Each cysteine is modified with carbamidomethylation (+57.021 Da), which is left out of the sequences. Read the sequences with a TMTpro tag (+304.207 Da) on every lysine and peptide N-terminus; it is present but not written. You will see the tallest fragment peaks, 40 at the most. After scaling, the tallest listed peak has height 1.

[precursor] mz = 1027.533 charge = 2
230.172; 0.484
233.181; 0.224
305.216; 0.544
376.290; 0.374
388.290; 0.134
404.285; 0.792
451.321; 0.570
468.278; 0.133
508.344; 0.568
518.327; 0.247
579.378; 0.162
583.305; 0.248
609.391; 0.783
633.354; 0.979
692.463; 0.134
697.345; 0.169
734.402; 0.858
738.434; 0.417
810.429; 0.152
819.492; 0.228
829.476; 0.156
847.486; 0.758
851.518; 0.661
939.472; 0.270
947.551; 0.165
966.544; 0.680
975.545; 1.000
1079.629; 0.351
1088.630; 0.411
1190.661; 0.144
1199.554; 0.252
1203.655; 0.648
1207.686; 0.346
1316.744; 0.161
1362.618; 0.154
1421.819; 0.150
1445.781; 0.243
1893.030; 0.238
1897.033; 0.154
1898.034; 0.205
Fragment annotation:
451.32,y1 +K
579.38,y2 +Q
692.46,y3 +L
468.28,b1 +Y
583.31,b2 +D
697.35,b3 +N
810.43,b4 +L
939.47,b5 +E
1199.55,b7 +ME
1362.62,b8 +Y
305.22,cleaved tag
Candidate sequences:
1. YDNLEMEYLQK	fairly confident
Mods: only the fixed ones; Molecular formula: C80[13C]14H146N16[15N]4O28S; Calculated monoisotopic mass: 2053.0687 Da; Intensity explained: 18%; Bonds covered: 9 of 10; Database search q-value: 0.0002; Protein's organism: Homo sapiens; Order taken from the database: M6-E7
Probable second peptide in the scan: VNDTIQIDLETGK, charge 2, m/z 1027.59; its peaks: y2 508.34, b2 518.33, y3 609.39, b3 633.35, b4 734.40, y4 738.43, b5 847.49, y5 851.52, y6 966.54, b6 975.55, y7 1079.63, b7 1088.63, b8 1203.66, y8 1207.69, b9 1316.74, y10 1421.82, b10 1445.78

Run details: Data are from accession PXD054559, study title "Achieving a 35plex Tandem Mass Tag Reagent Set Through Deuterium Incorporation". The sample originates from Homo sapiens. The sample: material: cells. The proteins had been digested by trypsin. MS/MS fragmentation: HCD.